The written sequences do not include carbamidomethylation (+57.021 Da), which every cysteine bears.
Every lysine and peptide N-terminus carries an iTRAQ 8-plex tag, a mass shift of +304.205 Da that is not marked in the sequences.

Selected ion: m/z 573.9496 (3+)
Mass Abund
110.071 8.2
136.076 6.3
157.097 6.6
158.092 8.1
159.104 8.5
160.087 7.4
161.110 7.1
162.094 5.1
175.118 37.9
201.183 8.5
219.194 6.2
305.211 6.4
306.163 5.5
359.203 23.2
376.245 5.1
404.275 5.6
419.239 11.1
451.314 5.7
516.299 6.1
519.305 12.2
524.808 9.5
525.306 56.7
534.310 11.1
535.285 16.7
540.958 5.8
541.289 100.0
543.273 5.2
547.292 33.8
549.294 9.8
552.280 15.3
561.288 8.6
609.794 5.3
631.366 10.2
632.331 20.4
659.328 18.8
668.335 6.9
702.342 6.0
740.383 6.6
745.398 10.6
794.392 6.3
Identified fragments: -
Putative IDs: no peptide assigned
Neutral mass: 1718.827 Da

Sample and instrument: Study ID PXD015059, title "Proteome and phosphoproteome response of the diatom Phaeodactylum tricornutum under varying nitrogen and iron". The sample was sourced from Phaeodactylum tricornutum. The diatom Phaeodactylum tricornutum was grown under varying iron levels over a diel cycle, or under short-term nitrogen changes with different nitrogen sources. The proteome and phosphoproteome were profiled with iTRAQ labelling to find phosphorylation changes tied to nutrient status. For these measurements the instrument was LTQ Orbitrap Velos.